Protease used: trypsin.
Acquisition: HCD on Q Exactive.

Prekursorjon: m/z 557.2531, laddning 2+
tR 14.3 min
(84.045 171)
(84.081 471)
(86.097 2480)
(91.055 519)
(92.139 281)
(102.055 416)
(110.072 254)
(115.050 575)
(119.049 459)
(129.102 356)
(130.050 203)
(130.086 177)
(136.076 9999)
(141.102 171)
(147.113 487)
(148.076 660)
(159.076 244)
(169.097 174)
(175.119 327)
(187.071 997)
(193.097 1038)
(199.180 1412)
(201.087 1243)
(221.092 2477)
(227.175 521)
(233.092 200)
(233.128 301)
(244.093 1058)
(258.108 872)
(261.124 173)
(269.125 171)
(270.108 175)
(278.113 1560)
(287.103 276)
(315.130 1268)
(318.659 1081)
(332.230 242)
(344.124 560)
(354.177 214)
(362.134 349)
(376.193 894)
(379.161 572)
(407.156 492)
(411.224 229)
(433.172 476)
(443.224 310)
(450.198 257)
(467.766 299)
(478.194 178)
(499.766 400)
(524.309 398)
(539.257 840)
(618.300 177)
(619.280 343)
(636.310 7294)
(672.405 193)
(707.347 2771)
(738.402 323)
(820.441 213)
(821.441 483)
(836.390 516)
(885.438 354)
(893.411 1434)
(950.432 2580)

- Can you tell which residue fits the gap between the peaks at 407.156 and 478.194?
  The peaks are 71.038 apart, matching alanine (A) with residue mass 71.037.

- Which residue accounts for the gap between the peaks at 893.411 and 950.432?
  Delta = 57.021; match: glycine (G) (residue mass 57.021).

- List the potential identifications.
  YGGEAPYGGSR
Certainty: 0.99
Other possibilities: none close

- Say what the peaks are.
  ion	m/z
y1+	175.119
y4+	376.193
y5+	539.257
y6+	636.310
y6++	318.659
y7+	707.347
y7++	354.177
y8+	836.390
y9+	893.411
y10+	950.432
b2+	221.092
b3+	278.113
b4+	407.156
b5+	478.194
y5-H2O++	261.124
y6-H2O+	618.300
y6-NH3+	619.280
a2+	193.097
a4+	379.161
a5+	450.198
int GG	115.050
int AP-CO	141.102
int GE-CO	159.076
int AP	169.097
int GE	187.071
int EA	201.087
int GGE	244.093
int GEA	258.108
int GGEA	315.130
immonium E-H2O	84.045
immonium E	102.055
immonium Y	136.076

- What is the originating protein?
  5,10-methenyltetrahydromethanopterin hydrogenase (HmdII, Q9P9H7, Methanothermobacter thermautotrophicus), residues 27 to 37; number of other genes with the same peptide: 5.